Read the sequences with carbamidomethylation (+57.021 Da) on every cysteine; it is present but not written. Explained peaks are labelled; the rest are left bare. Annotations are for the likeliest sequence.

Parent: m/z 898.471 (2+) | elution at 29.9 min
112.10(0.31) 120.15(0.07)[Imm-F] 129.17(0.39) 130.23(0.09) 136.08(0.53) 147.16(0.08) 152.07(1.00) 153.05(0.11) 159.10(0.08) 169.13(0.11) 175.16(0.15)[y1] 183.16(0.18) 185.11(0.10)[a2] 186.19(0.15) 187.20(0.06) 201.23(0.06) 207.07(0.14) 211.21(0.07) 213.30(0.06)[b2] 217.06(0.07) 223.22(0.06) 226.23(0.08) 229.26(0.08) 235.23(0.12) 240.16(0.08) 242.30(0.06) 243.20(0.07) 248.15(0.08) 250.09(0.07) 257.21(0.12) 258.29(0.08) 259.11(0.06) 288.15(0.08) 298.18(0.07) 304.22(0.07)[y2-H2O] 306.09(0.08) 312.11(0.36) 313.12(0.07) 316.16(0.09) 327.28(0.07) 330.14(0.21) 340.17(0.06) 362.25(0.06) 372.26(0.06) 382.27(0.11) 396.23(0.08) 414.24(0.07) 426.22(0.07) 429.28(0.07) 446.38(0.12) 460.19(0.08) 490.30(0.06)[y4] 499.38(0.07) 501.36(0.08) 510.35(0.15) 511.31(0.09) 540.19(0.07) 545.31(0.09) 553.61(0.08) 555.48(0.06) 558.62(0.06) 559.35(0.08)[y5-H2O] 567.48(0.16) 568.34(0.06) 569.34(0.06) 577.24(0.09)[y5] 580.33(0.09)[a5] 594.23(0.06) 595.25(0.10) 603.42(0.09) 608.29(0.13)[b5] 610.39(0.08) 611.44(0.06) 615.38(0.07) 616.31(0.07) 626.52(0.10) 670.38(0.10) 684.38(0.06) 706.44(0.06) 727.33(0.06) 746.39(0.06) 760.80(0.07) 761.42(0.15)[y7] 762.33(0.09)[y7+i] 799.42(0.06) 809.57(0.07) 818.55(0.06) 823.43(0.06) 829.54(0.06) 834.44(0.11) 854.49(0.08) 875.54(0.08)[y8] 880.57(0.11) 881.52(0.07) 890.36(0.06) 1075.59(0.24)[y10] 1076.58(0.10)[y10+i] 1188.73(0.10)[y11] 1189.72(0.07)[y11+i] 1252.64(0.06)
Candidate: VIEEHITVNPSSPAFR, probability 90%
Modifications: none
Elemental formula: C80H126N22O25
Calculated monoisotopic mass: 1794.9264 Da
Explained intensity: 16%
From protein: Toxin YhaV (yhaV, P64595)
Order not shown by the fragments: V1-I2, E3-H5, T7-V8, P10-S11, P13-F15

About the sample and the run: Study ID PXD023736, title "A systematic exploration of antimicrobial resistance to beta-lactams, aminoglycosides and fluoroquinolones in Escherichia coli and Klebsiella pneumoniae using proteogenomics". This one is from Escherichia coli. Recorded for this sample: material: cell pellet; medium: Mueller-Hinton II broth; time: overnight culture. The digest was prepared with trypsin. Acquisition details: instrument Orbitrap Fusion Lumos, fragmentation HCD. The fragment scans are low resolution (about ±0.5 m/z).